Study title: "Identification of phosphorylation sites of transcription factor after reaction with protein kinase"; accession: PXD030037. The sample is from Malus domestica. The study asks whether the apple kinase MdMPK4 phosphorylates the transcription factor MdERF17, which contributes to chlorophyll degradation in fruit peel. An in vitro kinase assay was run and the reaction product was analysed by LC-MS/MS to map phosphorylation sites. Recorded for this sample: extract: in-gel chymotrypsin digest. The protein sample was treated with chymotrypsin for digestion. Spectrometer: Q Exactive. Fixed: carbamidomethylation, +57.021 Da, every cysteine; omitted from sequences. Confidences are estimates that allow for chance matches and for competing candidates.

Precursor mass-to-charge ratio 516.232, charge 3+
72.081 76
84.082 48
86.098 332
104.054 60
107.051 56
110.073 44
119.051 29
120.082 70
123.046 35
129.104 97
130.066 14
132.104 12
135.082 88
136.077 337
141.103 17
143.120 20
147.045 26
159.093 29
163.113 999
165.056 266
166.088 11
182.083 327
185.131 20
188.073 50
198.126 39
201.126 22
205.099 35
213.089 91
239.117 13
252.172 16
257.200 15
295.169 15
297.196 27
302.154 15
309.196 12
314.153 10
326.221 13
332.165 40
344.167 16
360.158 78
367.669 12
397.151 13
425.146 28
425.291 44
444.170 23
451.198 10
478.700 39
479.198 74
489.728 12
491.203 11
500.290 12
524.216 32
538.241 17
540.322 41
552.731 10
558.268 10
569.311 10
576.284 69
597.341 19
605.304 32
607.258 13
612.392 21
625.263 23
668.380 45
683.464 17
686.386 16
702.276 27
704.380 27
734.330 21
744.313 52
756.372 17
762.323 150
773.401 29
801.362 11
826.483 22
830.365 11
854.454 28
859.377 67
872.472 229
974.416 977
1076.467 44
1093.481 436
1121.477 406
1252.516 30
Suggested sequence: N[+0.9840]GDHVTHPDFMLY (prob. 0.98)
Modifications: deamidation on N1
Share of listed intensity explained: 41%
Species: Schistosoma japonicum
Measured neutral mass: 1545.674 Da
Order not shown by the fragments: N1-H4, D9-F10
Fragment assignments:
| m/z | ion |
|---|---|
| 1093.481 | a10 |
| 1121.477 | b10 |
| 136.077 | Imm-Y |
| 86.098 | Imm-L/I |
| 182.083 | y1 |
| 762.323 | b7 |
| 360.158 | PDF internal |
| 72.081 | Imm-V |
| 479.198 | b9-NH3²⁺ |
| 120.082 | Imm-F |
| 859.377 | b8 |
| 104.054 | Imm-M |
| 744.313 | b7-H2O |
| 110.073 | Imm-H |
| 478.700 | b9-H2O²⁺ |
| 524.216 | b5 |
| 1252.516 | b11 |
| 425.146 | b4 |
| 625.263 | b6 |
| 734.330 | a7 |
| 295.169 | y2 |
| 607.258 | b6-H2O |
| 397.151 | a4 |
| 491.203 | PDFM internal |
| 552.731 | b10-NH3²⁺ |
| 451.198 | THPD internal |